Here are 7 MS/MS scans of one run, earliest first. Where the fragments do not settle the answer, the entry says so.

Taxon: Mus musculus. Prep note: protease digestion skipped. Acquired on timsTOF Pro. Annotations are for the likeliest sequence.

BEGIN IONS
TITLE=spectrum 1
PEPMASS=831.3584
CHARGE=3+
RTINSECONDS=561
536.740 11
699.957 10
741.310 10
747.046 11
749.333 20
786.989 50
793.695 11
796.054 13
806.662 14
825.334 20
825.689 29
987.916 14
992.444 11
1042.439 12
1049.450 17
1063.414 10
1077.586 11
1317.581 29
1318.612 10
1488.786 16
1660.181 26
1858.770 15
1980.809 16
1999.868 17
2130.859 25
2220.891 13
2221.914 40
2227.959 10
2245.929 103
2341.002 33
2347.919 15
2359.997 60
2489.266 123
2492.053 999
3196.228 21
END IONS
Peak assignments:
y12	1318.612
y17	1858.770
b19	1999.868
b21	2245.929
b21-H2O	2227.959
b22-H2O	2341.002
prec-NH3 3+	825.689
prec	2492.053
Proposed peptide: AEAPHQNGECHPNEKGSVNMDLD (prob. 0.60)
Measured neutral mass: 2491.053 Da

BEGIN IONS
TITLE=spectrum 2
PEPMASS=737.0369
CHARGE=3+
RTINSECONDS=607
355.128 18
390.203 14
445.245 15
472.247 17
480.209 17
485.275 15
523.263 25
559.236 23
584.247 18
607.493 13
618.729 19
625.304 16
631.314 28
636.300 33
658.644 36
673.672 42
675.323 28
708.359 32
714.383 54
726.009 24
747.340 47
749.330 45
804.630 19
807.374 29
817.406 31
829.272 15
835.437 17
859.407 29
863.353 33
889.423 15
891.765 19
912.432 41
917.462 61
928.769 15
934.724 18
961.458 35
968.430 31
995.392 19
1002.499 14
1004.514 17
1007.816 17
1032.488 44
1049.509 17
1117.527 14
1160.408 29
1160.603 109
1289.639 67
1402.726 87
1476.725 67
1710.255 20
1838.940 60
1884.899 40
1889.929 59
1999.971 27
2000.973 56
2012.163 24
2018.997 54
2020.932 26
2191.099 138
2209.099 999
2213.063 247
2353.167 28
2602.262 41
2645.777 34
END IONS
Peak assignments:
y7	807.374
y9	1049.509
b6	747.340
b8	961.458
b9	1032.488
b10	1160.603
b11	1289.639
b12	1402.726
b16	1889.929
b17	2018.997
b17-H2O	2000.973
a9	1004.514
prec	2209.099
Proposed peptide: SREKMDLTAKELTEEKETA (prob. 0.90)
Calculated monoisotopic mass: 2208.0944 Da | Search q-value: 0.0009 | Measured neutral mass: 2208.089 Da

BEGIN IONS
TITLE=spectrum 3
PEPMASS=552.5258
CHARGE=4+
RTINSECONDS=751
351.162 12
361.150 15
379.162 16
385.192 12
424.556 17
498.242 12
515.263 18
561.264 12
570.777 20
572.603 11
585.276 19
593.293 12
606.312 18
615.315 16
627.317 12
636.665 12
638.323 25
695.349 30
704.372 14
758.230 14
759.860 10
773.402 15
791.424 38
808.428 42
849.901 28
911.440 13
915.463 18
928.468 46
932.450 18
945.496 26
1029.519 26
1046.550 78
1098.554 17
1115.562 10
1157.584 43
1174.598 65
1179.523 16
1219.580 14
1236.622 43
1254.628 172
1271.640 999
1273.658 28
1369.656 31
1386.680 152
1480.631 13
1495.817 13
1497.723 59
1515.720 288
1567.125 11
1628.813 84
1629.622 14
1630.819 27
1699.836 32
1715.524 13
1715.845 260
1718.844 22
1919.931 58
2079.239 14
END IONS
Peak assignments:
y6	808.428
y7	945.496
y8	1046.550
y9	1174.598
y10	1271.640
y10 3+	424.556
y11	1386.680
y12	1515.720
y13	1628.813
y14	1715.845
y16	1919.931
y5-NH3	704.372
y6-NH3	791.424
y7-NH3	928.468
y8-NH3	1029.519
y8-NH3 2+	515.263
y9-NH3	1157.584
y10-NH3	1254.628
y10-H2O 2+	627.317
y11-NH3	1369.656
y12-H2O	1497.723
y14-NH3 2+	849.901
b6-H2O	561.264
int SSGF	379.162
Proposed peptide: LSSGFSLEDPQTHSNRIYR (prob. 0.99)
Calculated monoisotopic mass: 2206.0767 Da | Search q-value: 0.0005 | Measured neutral mass: 2206.074 Da

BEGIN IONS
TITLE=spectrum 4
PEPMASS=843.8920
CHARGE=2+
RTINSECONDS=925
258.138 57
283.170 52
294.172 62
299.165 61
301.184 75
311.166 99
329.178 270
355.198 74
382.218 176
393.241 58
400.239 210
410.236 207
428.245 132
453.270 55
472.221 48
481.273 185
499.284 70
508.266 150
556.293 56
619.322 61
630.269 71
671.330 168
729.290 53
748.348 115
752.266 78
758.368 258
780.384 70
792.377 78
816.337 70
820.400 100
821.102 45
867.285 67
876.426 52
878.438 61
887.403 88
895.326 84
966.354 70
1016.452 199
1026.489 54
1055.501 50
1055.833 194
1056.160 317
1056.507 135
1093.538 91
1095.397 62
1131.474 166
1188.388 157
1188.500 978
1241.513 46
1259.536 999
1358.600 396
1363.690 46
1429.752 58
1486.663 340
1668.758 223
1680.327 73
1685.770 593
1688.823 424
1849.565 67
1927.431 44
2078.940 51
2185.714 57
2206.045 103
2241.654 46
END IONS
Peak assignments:
y3	393.241
y4	508.266
y6	758.368
y7	887.403
y9	1131.474
y10	1188.500
y11	1259.536
y11 2+	630.269
y12	1358.600
y14	1486.663
b3	258.138
b4	329.178
b5	428.245
b6	499.284
b8	671.330
b11	1016.452
y11-H2O	1241.513
b4-H2O	311.166
b5-H2O	410.236
b6-H2O	481.273
a4	301.184
Proposed peptide: TVGAVAGDEESYDVFK (prob. 0.99)
Calculated monoisotopic mass: 1685.7784 Da | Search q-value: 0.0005 | Measured neutral mass: 1685.769 Da

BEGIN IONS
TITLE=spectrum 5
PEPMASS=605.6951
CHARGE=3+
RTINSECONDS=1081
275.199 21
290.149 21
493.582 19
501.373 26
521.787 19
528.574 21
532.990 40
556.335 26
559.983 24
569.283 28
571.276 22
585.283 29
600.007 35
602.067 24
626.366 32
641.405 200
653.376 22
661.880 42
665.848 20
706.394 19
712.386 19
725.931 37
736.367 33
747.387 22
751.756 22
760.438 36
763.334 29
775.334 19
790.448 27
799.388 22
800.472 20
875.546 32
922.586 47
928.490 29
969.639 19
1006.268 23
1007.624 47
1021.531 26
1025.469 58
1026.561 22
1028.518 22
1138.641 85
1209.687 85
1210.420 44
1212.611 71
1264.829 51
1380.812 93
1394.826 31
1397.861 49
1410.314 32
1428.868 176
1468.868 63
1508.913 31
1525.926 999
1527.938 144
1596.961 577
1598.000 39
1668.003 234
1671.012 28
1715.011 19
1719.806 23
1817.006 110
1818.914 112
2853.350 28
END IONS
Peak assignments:
y4	501.373
y7	922.586
y10 2+	641.405
y11	1428.868
y12	1525.926
y13	1596.961
y13 3+	532.990
y14	1668.003
b3	290.149
y12-NH3	1508.913
Proposed peptide: FAAPFFIVRHQLLKK (prob. 0.99)
Calculated monoisotopic mass: 1814.0719 Da | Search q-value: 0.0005 | Measured neutral mass: 1814.063 Da

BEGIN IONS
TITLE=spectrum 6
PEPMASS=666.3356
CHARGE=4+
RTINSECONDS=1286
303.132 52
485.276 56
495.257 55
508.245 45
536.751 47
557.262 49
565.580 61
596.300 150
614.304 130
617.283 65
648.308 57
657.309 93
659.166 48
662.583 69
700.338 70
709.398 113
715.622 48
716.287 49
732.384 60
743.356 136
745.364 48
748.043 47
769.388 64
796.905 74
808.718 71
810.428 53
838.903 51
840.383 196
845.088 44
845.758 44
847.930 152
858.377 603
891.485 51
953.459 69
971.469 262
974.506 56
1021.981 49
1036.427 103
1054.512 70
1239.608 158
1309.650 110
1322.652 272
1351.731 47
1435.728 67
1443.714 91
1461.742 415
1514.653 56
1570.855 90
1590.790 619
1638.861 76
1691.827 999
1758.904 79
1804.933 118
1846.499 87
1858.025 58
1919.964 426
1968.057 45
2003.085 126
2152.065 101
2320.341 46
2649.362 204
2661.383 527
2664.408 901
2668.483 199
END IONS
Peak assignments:
y11	1461.742
y12	1590.790
y13	1691.827
y14	1804.933
y15	1919.964
y20 3+	845.088
b6	743.356
b7	858.377
b8	971.469
b9 2+	536.751
b16 2+	1021.981
y11-H2O	1443.714
b4-H2O	495.257
b5-H2O	596.300
b7-H2O	840.383
b8-H2O	953.459
b9-H2O	1054.512
int IRNT	485.276
Proposed peptide: EIRNTEDLTEEWLREKLGFFH (prob. 0.90)
Calculated monoisotopic mass: 2661.3187 Da | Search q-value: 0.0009 | Measured neutral mass: 2661.313 Da

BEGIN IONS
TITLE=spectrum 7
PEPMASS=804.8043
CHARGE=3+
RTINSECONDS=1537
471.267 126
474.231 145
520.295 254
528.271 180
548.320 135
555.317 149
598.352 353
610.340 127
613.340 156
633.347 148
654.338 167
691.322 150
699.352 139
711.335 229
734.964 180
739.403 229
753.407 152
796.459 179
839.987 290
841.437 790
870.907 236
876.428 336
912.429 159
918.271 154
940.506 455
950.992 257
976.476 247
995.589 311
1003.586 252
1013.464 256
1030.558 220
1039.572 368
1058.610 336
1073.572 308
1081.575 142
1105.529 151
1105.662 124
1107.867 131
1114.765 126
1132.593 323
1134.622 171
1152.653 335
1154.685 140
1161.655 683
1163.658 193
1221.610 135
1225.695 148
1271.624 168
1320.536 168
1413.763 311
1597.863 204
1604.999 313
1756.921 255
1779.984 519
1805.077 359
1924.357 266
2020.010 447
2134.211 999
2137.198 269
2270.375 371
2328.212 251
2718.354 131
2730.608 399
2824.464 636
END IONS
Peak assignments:
y9	1003.586
y11	1161.655
b6	598.352
b8	841.437
b9	940.506
b10	1039.572
b10 2+	520.295
b11	1152.653
b16 2+	839.987
b19 2+	995.589
b21	2134.211
b21-H2O 2+	1058.610
int PTLNEV	654.338
Proposed peptide: ASKPTLNEVVIVSAIRTPIGSFL (prob. 0.90)
Calculated monoisotopic mass: 2411.3788 Da | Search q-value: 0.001 | Measured neutral mass: 2411.391 Da